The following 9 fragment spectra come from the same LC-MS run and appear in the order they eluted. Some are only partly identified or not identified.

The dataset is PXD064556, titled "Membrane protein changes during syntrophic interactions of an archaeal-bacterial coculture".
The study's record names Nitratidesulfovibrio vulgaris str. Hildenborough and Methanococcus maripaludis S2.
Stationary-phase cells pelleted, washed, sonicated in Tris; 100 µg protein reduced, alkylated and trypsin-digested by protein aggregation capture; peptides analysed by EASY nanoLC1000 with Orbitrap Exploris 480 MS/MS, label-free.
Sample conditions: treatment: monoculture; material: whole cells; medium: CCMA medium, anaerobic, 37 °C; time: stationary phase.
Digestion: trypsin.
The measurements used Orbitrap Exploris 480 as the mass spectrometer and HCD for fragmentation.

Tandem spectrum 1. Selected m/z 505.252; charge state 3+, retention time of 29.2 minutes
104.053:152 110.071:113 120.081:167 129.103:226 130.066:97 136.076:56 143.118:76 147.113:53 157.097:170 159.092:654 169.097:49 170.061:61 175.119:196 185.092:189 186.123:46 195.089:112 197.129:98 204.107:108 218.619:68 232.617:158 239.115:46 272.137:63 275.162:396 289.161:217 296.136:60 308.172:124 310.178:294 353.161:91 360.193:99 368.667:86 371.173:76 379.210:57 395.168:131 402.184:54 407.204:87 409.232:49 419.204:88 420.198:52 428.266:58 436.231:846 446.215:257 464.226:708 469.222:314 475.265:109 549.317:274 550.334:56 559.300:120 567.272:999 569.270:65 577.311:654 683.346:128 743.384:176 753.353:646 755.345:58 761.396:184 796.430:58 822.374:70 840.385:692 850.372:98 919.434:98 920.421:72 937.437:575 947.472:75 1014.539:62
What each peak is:
175.12,y1
289.16,y2
436.23,y3
218.62,y3^2
567.27,y4
753.35,y5
840.39,y6
937.44,y7
469.22,y7^2
169.10,b2
407.20,b4
204.11,b4^2
464.23,b5
232.62,b5^2
577.31,b6
761.40,b8
947.47,b9
272.14,y2-NH3
419.20,y3-NH3
368.67,y5-NH3^2
822.37,y6-H2O
919.43,y7-H2O
446.22,b5-H2O
559.30,b6-H2O
743.38,b8-H2O
379.21,a4
549.32,a6
157.10,int(PS-CO)
185.09,int(PS)
195.09,int(HG)
239.12,int(TH)
296.14,int(THG)
308.17,int(HGI)
353.16,int(PSW-H2O)
371.17,int(PSW)
104.05,Imm-M
110.07,Imm-H
120.08,Imm-F
159.09,Imm-W
Proposed peptide: PATHGIPSWMFNR
Confidence: firm, 99%
Lower-ranked matches: none found

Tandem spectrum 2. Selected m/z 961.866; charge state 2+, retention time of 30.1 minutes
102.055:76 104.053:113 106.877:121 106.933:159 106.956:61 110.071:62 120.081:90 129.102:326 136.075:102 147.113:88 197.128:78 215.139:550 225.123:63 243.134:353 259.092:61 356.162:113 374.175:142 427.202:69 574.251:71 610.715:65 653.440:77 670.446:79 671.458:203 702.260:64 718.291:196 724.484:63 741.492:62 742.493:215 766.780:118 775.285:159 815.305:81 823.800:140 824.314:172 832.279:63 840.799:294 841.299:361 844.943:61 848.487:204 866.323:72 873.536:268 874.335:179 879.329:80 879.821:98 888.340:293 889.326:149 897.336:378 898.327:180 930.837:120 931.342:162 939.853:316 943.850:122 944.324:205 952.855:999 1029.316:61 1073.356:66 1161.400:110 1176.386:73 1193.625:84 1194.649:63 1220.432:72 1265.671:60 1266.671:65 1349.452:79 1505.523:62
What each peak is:
718.29,y6
1073.36,y9
1220.43,y10
1349.45,y11
243.13,b2
374.18,b3
574.25,b5
259.09,y2-H2O
225.12,b2-H2O
356.16,b3-H2O
427.20,b4-H2O
102.06,a1
215.14,a2
952.86,prec-H2O^2
104.05,Imm-M
120.08,Imm-F
Proposed peptide: EIMAEEFSETPTENEE and a calcium ion in place of two protons (+37.947 Da), position not fixed by the fragments
Confidence: tentative, 40%
Lower-ranked matches: none found

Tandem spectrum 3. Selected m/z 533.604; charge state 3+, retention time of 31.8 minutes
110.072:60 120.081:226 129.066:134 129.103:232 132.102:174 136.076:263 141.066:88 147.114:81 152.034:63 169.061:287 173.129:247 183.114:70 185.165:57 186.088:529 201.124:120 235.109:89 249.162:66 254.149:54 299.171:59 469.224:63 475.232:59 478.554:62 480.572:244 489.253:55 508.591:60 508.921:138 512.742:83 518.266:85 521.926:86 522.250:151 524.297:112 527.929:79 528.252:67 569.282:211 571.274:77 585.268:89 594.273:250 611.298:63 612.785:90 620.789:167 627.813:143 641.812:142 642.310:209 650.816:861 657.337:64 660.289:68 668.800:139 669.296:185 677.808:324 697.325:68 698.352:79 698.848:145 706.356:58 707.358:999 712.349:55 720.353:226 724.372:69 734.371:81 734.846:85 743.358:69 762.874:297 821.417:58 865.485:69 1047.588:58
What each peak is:
132.10,y1
569.28,y10^2
650.82,y11^2
707.36,y12^2
186.09,b2
299.17,b3
620.79,b11^2
677.81,b12^2
641.81,y11-H2O^2
642.31,y11-NH3^2
698.35,y12-H2O^2
698.85,y12-NH3^2
762.87,y13-NH3^2
169.06,b2-NH3
668.80,b12-H2O^2
669.30,b12-NH3^2
527.93,prec-NH3^3
235.11,int(YA)
136.08,Imm-Y
Proposed peptide: GQLYAAIENNKNLI, carrying a potassium ion in place of a proton (+37.956 Da) at an undetermined site
Confidence: speculative, 35%
Lower-ranked matches: none found

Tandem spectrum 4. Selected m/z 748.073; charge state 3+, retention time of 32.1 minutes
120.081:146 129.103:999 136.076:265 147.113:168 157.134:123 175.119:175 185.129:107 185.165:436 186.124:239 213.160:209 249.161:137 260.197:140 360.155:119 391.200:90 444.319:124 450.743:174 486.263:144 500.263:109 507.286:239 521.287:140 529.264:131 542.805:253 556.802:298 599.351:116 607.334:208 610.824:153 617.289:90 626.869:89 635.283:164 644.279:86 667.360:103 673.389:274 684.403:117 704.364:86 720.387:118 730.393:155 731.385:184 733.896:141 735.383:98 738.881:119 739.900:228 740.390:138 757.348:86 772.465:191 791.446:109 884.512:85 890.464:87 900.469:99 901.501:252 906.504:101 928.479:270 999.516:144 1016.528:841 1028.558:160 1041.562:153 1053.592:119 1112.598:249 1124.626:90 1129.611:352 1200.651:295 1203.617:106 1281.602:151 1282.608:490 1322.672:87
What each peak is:
147.11,y1
260.20,y2
444.32,y4
673.39,y6
772.47,y7
901.50,y8
1016.53,y9
1129.61,y10
1200.65,y11
906.50,y17^2
1028.56,y19^2
186.12,b2
529.26,b5
928.48,b9
1041.56,b10
521.29,b10^2
1112.60,b11
556.80,b11^2
735.38,b14^2
129.10,y1-H2O
157.13,int(IA-CO)
185.13,int(IA)
185.17,int(VI-CO)
213.16,int(VI)
Proposed peptide: GKDEVDKGVIAIDEVNDALLK with an M+1 precursor
Confidence: firm, 99%
Lower-ranked matches: none found

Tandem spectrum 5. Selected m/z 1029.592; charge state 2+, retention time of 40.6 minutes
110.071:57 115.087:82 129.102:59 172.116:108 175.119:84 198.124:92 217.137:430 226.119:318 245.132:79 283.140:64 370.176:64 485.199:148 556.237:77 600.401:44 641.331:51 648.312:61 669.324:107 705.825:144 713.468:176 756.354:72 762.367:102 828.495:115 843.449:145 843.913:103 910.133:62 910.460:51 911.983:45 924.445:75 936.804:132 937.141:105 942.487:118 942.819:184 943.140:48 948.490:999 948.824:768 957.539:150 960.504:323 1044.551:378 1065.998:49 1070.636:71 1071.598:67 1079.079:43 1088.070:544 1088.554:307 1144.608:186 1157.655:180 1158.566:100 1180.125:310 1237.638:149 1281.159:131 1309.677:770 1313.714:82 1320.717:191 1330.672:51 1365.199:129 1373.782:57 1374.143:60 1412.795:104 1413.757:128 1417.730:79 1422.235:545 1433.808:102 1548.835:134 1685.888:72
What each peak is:
175.12,y1
1330.67,y14
1417.73,y15
Proposed peptide: KTIIALSGGVDSAVAAVLTDR with an M+1 precursor
Confidence: tentative, 55%
Lower-ranked matches: none found

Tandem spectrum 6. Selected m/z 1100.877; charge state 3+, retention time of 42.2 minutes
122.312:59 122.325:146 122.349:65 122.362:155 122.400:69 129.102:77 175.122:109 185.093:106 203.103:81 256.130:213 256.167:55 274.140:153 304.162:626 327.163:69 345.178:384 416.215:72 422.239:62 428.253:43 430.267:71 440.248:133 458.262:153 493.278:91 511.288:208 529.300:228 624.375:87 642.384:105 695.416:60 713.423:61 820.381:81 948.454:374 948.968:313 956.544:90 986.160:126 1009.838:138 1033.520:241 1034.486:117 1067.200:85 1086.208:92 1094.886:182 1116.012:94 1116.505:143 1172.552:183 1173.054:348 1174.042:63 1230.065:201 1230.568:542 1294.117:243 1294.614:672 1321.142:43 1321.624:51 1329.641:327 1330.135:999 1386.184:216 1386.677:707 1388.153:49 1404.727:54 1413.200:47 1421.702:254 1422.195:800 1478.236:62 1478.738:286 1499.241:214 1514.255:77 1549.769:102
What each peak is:
175.12,y1
304.16,y2
820.38,y7
1116.51,y18^2
1173.05,y19^2
1230.57,y20^2
1294.61,y21^2
1330.14,y22^2
1386.68,y23^2
1422.20,y24^2
1478.74,y25^2
1514.26,y26^2
1009.84,y26^3
1549.77,y27^2
1033.52,y27^3
1067.20,y28^3
203.10,b2
274.14,b3
345.18,b4
458.26,b5
529.30,b6
642.38,b7
713.42,b8
956.54,b10
1404.73,b14
1499.24,b27^2
1321.14,y22-H2O^2
1321.62,y22-NH3^2
1413.20,y24-H2O^2
185.09,b2-H2O
256.13,b3-H2O
327.16,b4-H2O
440.25,b5-H2O
511.29,b6-H2O
624.38,b7-H2O
695.42,b8-H2O
430.27,a5
1094.89,prec-H2O^3
256.17,int(AAL)
428.25,int(LAKD)
Proposed peptide: TTAALALAKDLYGDTWREN(+0.98)FLELNSSDER
Confidence: speculative, 25%
Lower-ranked matches: TTAALALAKDLYGDTWRENFLELNSSDER with an M+1 precursor (speculative, 10%)

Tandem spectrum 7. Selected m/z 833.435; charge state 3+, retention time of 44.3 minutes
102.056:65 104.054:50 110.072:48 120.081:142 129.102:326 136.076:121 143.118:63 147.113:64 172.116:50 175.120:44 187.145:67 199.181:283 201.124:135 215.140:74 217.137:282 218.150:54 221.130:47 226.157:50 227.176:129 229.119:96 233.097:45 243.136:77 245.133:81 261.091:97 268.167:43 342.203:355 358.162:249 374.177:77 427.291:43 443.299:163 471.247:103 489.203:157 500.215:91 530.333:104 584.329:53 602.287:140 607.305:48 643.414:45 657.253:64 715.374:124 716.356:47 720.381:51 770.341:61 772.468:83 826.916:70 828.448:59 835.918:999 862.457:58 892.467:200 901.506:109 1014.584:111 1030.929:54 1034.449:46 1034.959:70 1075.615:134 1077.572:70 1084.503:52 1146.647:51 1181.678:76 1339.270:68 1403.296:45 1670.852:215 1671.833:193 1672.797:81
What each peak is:
147.11,y1
218.15,y2
443.30,y4
530.33,y5
643.41,y6
772.47,y7
901.51,y8
1014.58,y9
1670.85,y15
835.92,y15^2
892.47,y16^2
227.18,b2
342.20,b3
584.33,b5
715.37,b6
828.45,b7
129.10,y1-H2O
201.12,y2-NH3
826.92,y15-H2O^2
199.18,a2
215.14,int(IE-CO)
217.14,int(MI-CO)
226.16,int(PK)
229.12,int(LD)
233.10,int(EM-CO)
243.14,int(IE)
245.13,int(MI)
261.09,int(EM)
358.16,int(DIE)
374.18,int(IEM)
471.25,int(LDIE)
489.20,int(DIEM)
657.25,int(PEN(-17.03)GFE)
102.06,Imm-E
104.05,Imm-M
120.08,Imm-F
Proposed peptide: ILDIEMIPEN(-17.03)GFELEELSPKAK
Confidence: fair, 65%
Lower-ranked matches: none found

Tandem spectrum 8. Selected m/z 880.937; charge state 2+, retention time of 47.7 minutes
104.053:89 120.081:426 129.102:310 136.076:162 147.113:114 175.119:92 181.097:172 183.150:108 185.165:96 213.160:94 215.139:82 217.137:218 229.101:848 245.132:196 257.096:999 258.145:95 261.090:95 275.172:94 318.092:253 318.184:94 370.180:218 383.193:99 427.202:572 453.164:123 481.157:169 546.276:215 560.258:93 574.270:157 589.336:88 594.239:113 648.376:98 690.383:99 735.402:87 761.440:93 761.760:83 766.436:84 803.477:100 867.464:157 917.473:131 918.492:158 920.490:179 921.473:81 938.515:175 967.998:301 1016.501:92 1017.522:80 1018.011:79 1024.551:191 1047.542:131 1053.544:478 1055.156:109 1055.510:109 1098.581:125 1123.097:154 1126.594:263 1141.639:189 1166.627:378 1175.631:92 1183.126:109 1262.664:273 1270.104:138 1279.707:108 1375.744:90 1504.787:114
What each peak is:
175.12,y1
766.44,y6
867.46,y7
938.52,y8
1053.54,y9
1166.63,y10
1279.71,y11
318.09,b3
481.16,b4
594.24,b5
920.49,y8-H2O
921.47,y8-NH3
1262.66,y11-NH3
453.16,a4
104.05,Imm-M
136.08,Imm-Y
Proposed peptide: SDDYLIDATAMYLIR with an M+1 precursor
Confidence: firm, 99%
Lower-ranked matches: none found

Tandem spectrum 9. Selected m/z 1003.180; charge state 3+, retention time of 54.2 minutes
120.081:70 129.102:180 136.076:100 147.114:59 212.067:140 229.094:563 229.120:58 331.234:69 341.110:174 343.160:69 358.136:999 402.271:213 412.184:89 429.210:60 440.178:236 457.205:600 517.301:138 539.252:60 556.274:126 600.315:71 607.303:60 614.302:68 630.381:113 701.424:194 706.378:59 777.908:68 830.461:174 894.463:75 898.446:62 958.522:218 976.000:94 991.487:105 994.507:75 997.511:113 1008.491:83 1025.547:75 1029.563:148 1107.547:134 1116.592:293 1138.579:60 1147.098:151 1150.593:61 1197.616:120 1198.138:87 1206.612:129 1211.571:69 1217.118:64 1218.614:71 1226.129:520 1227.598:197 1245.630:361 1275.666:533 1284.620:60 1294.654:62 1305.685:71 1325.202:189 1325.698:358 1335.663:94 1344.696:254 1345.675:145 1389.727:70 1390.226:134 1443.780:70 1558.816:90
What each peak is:
147.11,y1
331.23,y3
402.27,y4
517.30,y5
630.38,y6
701.42,y7
830.46,y8
958.52,y9
1029.56,y10
1116.59,y11
1245.63,y12
1344.70,y13
1443.78,y14
1558.82,y15
894.46,y17^2
976.00,y18^2
1025.55,y19^2
1147.10,y21^2
1197.62,y22^2
1226.13,y23^2
1275.67,y24^2
1325.20,y25^2
1389.73,y26^2
229.09,b2
358.14,b3
457.21,b4
556.27,b5
129.10,y1-H2O
1227.60,y12-H2O
614.30,y12-H2O^2
1138.58,y21-NH3^2
1217.12,y23-H2O^2
212.07,b2-NH3
341.11,b3-NH3
440.18,b4-NH3
539.25,b5-NH3
429.21,a4
229.12,int(EV)
343.16,int(NEV)
136.08,Imm-Y
1325.70,y25^2 isotope
1390.23,y26^2 isotope
Proposed peptide: NNEVVGTGWVYTKDVVESAQEALDAALK with an M+1 precursor
Confidence: firm, 99%
Lower-ranked matches: none found